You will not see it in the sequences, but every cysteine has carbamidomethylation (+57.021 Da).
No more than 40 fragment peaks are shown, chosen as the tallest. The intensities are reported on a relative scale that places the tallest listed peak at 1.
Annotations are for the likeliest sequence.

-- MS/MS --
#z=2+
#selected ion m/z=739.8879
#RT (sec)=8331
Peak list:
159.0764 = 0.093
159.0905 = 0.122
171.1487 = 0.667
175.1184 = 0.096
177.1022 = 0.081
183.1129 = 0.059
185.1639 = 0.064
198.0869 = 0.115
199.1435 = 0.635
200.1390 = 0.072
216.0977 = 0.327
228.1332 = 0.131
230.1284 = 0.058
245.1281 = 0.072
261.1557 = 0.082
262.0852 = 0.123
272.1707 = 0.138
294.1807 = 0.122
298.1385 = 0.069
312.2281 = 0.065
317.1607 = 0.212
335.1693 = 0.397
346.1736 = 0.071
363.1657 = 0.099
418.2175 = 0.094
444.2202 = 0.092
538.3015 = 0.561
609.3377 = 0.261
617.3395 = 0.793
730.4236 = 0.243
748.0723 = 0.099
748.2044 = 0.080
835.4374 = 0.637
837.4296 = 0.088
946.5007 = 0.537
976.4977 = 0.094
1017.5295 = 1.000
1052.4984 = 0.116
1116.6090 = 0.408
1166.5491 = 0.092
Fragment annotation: b2 = 159.08, y1 = 175.12, b3-18 = 198.09, b3 = 216.10, int(PF) = 245.13, y2 = 272.17, a4 = 335.17, int(PFT) = 346.17, b4 = 363.17, b5-18 = 444.22, y5 = 617.34, y6 = 730.42, y8 = 946.50, y9 = 1017.53, y10 = 1116.61
Hits:
  GTGFVASEIPFTPR - very high, 99%
PTMs: none | Explained intensity: 49%

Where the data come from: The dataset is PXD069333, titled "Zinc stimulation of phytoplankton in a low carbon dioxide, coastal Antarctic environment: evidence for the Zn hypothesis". Shipboard incubation experiments with natural coastal Antarctic phytoplankton communities tested whether zinc, iron and vitamin B12 limit growth. Seawater was amended with iron, zinc, B12, combinations, or the iron chelator desferrioxamine B, and the biomass was analysed by metaproteomics to detect zinc and iron stress proteins. Recorded for this sample: organism: marine phytoplankton community (marine metagenome); material: seawater particulate biomass on GFF filter; setting: coastal Antarctic surface ocean, shipboard incubation; treatment: unamended control. Digestion enzyme: trypsin. The instrument was Orbitrap Fusion.